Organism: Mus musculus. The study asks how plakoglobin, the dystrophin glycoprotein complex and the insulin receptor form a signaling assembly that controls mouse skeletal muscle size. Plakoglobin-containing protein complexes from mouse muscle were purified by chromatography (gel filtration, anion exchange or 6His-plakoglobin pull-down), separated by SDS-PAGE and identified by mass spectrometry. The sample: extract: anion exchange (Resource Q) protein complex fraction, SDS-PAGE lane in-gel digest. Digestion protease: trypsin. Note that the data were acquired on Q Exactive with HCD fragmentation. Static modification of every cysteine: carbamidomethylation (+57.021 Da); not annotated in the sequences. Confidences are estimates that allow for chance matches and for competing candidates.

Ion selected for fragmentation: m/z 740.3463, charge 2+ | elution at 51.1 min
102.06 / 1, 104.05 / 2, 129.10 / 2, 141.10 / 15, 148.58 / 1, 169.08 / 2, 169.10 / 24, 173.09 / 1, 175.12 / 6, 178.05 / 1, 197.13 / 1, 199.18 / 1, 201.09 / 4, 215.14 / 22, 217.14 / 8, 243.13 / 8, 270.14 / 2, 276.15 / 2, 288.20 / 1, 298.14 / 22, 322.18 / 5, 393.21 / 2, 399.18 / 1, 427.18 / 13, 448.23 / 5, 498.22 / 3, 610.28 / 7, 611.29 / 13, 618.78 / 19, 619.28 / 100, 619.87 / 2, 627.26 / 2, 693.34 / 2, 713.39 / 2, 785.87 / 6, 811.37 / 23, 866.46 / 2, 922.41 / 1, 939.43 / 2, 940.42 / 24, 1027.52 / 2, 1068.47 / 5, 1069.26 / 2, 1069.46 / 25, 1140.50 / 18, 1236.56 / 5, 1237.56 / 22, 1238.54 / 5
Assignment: ELPAEQ[Deamidated]AEYCIR (99%)
Mods: deamidation on Q6
Elemental formula: C63H98N16O23S
Monoisotopic mass: 1478.6711 Da
Error: +4.7 ppm
Intensity explained: 83%
Source protein: Alpha-actinin-3 (Actn3, O88990)
Position in protein: 859-870
Peak assignments:
102.06 / 1 "a(1)", 104.05 / 2 "none", 129.10 / 2 "none", 141.10 / 15 "PA-CO internal", 148.58 / 1 "none", 169.08 / 2 "none", 169.10 / 24 "PA internal", 173.09 / 1 "AE-CO internal", 175.12 / 6 "y(1)", 178.05 / 1 "none", 197.13 / 1 "none", 199.18 / 1 "none", 201.09 / 4 "AE internal", 215.14 / 22 "a(2)", 217.14 / 8 "none", 243.13 / 8 "b(2)", 270.14 / 2 "none", 276.15 / 2 "none", 288.20 / 1 "y(2)", 298.14 / 22 "PAE internal", 322.18 / 5 "b(3)-H2O", 393.21 / 2 "b(4)-H2O", 399.18 / 1 "none", 427.18 / 13 "PAEQ[Deamidated] internal", 448.23 / 5 "y(3)", 498.22 / 3 "PAEQ[Deamidated]A internal", 610.28 / 7 "y(10)-H2O++", 611.29 / 13 "y(4)", 618.78 / 19 "none", 619.28 / 100 "y(10)++", 619.87 / 2 "none", 627.26 / 2 "PAEQ[Deamidated]AE internal", 693.34 / 2 "none", 713.39 / 2 "none", 785.87 / 6 "none", 811.37 / 23 "y(6)", 866.46 / 2 "none", 922.41 / 1 "y(7)-H2O", 939.43 / 2 "none", 940.42 / 24 "y(7)", 1027.52 / 2 "none", 1068.47 / 5 "none", 1069.26 / 2 "none", 1069.46 / 25 "y(8)", 1140.50 / 18 "y(9)", 1236.56 / 5 "none", 1237.56 / 22 "y(10)", 1238.54 / 5 "none"